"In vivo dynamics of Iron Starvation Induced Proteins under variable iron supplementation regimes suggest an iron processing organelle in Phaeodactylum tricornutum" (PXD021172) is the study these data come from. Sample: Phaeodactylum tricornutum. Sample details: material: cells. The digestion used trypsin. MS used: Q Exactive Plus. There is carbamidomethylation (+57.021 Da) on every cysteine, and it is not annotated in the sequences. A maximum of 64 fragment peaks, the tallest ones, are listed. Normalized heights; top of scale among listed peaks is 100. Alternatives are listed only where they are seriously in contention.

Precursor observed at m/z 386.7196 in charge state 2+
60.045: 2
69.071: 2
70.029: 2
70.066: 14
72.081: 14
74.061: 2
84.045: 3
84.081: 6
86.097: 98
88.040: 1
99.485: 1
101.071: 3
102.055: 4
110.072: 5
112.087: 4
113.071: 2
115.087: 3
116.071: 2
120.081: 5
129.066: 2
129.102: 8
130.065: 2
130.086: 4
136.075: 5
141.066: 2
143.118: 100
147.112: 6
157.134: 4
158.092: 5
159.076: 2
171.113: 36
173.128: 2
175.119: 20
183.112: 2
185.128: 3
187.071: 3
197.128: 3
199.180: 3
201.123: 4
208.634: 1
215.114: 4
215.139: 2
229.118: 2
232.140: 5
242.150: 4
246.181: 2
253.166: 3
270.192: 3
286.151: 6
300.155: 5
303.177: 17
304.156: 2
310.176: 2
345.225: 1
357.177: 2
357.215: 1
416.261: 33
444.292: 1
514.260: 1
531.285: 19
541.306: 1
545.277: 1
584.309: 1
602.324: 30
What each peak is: 175.119 -> y1+, 232.140 -> y2+, 303.177 -> y3+, 416.261 -> y4+, 208.634 -> y4++, 531.285 -> y5+, 602.324 -> y6+, 171.113 -> b2+, 242.150 -> b3+, 357.177 -> b4+, 158.092 -> y1-NH3+, 215.114 -> y2-NH3+, 286.151 -> y3-NH3+, 514.260 -> y5-NH3+, 584.309 -> y6-H2O+, 143.118 -> a2+, 101.071 -> int AG-CO, 129.066 -> int AG, 157.134 -> int LA-CO, 159.076 -> int AD-CO, 185.128 -> int LA, 187.071 -> int AD, 201.123 -> int DI-CO, 229.118 -> int DI, 300.155 -> int LAD, 86.097 -> imm(L/I), 88.040 -> imm(D), 112.087 -> imm(R-NH3)
Shortlist:
#1 GLADIAGR [almost certain, 99%]
Cleavages seen: 6 of 7 | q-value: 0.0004 | Protein: Glycine cleavage system P protein (GDCP, B7G5Z8) | Residues: 385-392 | Order not fixed by the main ion series: G1-L2